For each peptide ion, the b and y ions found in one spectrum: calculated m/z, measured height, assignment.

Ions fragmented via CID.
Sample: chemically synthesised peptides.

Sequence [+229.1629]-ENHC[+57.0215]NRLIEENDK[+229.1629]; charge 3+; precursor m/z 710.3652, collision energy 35
	359.21=74 = b1
	376.28=436 = y1
	385.68=43 = b4²⁺
	442.70=362 = b5²⁺
	473.26=85 = b2
	491.30=96 = y2
	520.75=128 = b6²⁺
	577.29=74 = b7²⁺
	605.35=138 = y3
	610.31=117 = b3
	623.35=53 = y8²⁺
	633.83=96 = b8²⁺
	680.38=277 = y9²⁺
	698.35=255 = b9²⁺
	734.39=181 = y4
	760.39=74 = y10²⁺
	762.87=181 = b10²⁺
	770.35=32 = b4
	819.90=53 = b11²⁺
	828.92=160 = y11²⁺
	863.43=170 = y5
	877.41=1000 = b12²⁺
	884.39=64 = b5
	885.94=170 = y12²⁺
	976.51=128 = y6
	1040.49=11 = b6
	1089.60=64 = y7
	1245.70=74 = y8
	1266.66=21 = b8
	1395.70=11 = b9

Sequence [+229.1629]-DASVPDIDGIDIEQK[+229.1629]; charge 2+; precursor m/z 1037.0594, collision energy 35
	345.20=130 = b1
	376.28=180 = y1
	416.23=150 = b2
	503.27=410 = b3
	504.33=210 = y2
	573.81=40 = y8²⁺
	602.33=660 = b4
	630.36=10 = y9²⁺
	633.38=110 = y3
	687.87=30 = y10²⁺
	699.39=10 = b5
	736.40=40 = y11²⁺
	746.46=610 = y4
	814.41=750 = b6
	861.49=130 = y5
	864.96=10 = y14²⁺
	927.50=270 = b7
	974.57=70 = y6
	1031.59=150 = y7
	1042.53=80 = b8
	1099.55=30 = b9
	1146.62=450 = y8
	1212.63=40 = b10
	1259.70=560 = y9
	1327.66=200 = b11
	1374.73=40 = y10
	1440.74=50 = b12
	1471.78=1000 = y11
	1569.78=60 = b13
	1570.85=60 = y12
	1657.88=70 = y13
	1697.84=110 = b14
	1728.92=60 = y14

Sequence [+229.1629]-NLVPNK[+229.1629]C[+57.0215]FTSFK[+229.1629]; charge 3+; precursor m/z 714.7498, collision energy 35
	344.21=80 = b1
	376.28=70 = y1
	429.75=60 = y5²⁺
	457.30=190 = b2
	523.34=50 = y2
	556.37=390 = b3
	562.86=70 = b6²⁺
	610.38=70 = y3
	642.88=110 = b7²⁺
	653.42=10 = b4
	688.39=30 = y7²⁺
	745.42=40 = y8²⁺
	767.46=80 = b5
	793.94=1000 = y9²⁺
	810.45=40 = b10²⁺
	843.48=200 = y10²⁺
	858.49=40 = y5
	883.99=50 = b11²⁺
	900.02=120 = y11²⁺
	1018.52=40 = y6
	1431.82=30 = b8
	1586.88=20 = y9

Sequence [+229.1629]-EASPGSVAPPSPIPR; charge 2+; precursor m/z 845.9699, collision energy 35
	272.17=30 = y2
	359.21=290 = b1
	430.25=290 = b2
	482.31=90 = y4
	517.28=570 = b3
	569.34=20 = y5
	614.33=20 = b4
	666.39=80 = y6
	671.36=50 = b5
	758.39=180 = b6
	763.45=800 = y7
	834.48=190 = y8
	857.46=200 = b7
	928.49=810 = b8
	933.55=100 = y9
	1020.58=50 = y10
	1025.55=40 = b9
	1077.61=90 = y11
	1174.66=1000 = y12
	1209.63=60 = b11
	1261.69=330 = y13
	1332.73=330 = y14
	1419.77=100 = b13
	1516.82=10 = b14

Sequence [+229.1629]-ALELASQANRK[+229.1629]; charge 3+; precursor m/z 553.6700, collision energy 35
	188.64=43 = y1²⁺
	266.69=29 = y2²⁺
	301.21=257 = b1
	323.71=29 = y3²⁺
	359.23=114 = y4²⁺
	376.28=586 = y1
	414.29=286 = b2
	423.26=114 = y5²⁺
	466.78=171 = y6²⁺
	502.30=171 = y7²⁺
	532.38=71 = y2
	543.33=857 = b3
	558.84=500 = y8²⁺
	623.36=428 = y9²⁺
	642.37=371 = b10²⁺
	646.42=43 = y3
	656.42=600 = b4
	679.90=1000 = y10²⁺
	717.46=57 = y4
	727.46=571 = b5
	814.49=171 = b6
	845.52=43 = y5
	932.55=43 = y6
	942.55=71 = b7
	1003.58=43 = y7
	1013.58=57 = b8
	1116.67=29 = y8
	1127.63=29 = b9

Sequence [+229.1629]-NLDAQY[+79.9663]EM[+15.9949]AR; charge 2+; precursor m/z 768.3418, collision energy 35
	344.21=110 = b1
	393.19=30 = y3
	457.30=120 = b2
	572.32=1000 = b3
	643.36=60 = b4
	771.42=20 = b5
	964.36=640 = y7
	1014.45=50 = b6
	1079.39=160 = y8
	1143.49=120 = b7
	1192.47=70 = y9
	1290.53=40 = b8
	1361.56=50 = b9

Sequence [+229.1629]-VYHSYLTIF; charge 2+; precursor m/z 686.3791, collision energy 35
	358.70=42 = b4²⁺
	440.73=208 = y7²⁺
	492.30=83 = b2
	496.77=583 = b6²⁺
	547.30=1000 = b7²⁺
	603.84=625 = b8²⁺
	629.36=83 = b3
	716.39=42 = b4
	879.46=125 = b5
	880.46=42 = y7
	992.54=250 = b6
	1093.59=83 = b7

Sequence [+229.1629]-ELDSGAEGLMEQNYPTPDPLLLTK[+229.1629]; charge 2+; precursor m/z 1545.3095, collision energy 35
	472.30=20 = b2
	477.32=40 = y2
	587.32=160 = b3
	590.41=110 = y3
	674.36=30 = b4
	703.49=40 = y4
	731.38=40 = b5
	800.96=20 = y12²⁺
	802.41=70 = b6
	864.99=10 = y13²⁺
	913.63=1000 = y6
	931.46=140 = b7
	988.48=70 = b8
	1028.66=20 = y7
	1101.56=130 = b9
	1125.71=250 = y8
	1226.76=30 = y9
	1232.60=80 = b10
	1323.81=490 = y10
	1361.65=170 = b11
	1486.87=140 = y11
	1489.70=110 = b12
	1600.91=50 = y12
	1603.75=150 = b13
	1728.97=40 = y13
	1766.81=500 = b14
	1858.02=70 = y14
	1863.86=10 = b15
	1964.91=100 = b16
	1989.06=50 = y15